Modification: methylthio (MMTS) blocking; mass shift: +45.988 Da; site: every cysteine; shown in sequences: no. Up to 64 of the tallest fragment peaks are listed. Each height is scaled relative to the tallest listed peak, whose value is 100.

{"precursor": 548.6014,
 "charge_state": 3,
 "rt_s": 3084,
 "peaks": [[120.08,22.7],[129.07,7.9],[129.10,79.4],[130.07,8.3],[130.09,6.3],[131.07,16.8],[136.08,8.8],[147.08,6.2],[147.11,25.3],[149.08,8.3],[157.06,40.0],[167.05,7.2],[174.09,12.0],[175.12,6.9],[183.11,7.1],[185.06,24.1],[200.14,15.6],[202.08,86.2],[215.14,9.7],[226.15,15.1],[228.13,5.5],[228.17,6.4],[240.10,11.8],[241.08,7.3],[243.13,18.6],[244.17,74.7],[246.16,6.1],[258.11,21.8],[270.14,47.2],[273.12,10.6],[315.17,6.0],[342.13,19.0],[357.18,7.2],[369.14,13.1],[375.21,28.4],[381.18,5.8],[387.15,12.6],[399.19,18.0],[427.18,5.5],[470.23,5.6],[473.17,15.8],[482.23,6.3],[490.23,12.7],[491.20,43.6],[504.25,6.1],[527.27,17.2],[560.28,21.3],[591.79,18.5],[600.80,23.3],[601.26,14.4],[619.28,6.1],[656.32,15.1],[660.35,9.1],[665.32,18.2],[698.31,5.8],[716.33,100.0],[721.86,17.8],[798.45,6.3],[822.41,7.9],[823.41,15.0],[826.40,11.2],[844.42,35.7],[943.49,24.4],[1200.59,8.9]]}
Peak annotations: 147.11 is y1 +K; 244.17 is y2 +P; 375.21 is y3 +M; 490.23 is y4 +D; 619.28 is y5 +E; 716.33 is y6 +P; 844.42 is y7 +K; 943.49 is y8 +V; 1200.59 is y10 +EQ; 600.80 is y10 2+; 665.32 is y11 2+ +E; 721.86 is y12 2+ +L; 202.08 is b2 +SN; 315.17 is b3 +L; 129.10 is y1-H2O; 130.09 is y1-NH3; 226.15 is y2-H2O; 601.26 is y5-H2O; 698.31 is y6-H2O; 527.27 is y9-H2O 2+; 591.79 is y10-H2O 2+; 656.32 is y11-H2O 2+; 185.06 is b2-NH3; 427.18 is b4-NH3; 174.09 is a2; 200.14 is NL-CO internal; 215.14 is LE-CO internal; 228.13 is NL internal; 228.17 is VK internal; 240.10 is EQ-H2O internal; 243.13 is LE internal; 258.11 is EQ internal; 342.13 is PED internal; 357.18 is NLE internal; 369.14 is EEQ-H2O internal; 387.15 is EEQ internal; 470.23 is KPED internal; 473.17 is PEDM internal
Match: SNLEEQVKPEDMPK
Match probability: 99%
Not ruled out: none
Modifications: none | Elemental formula: C69H114N18O26S | Share of listed intensity explained: 70% | Cleavages seen: 11 of 13 | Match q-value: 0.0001 | Precursor neutral mass: 1642.782 Da | Order not shown by the fragments: S1-N2, E5-Q6

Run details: Organism of origin: Marchantia polymorpha. The digestion used trypsin. Setup: Orbitrap Exploris 480, HCD.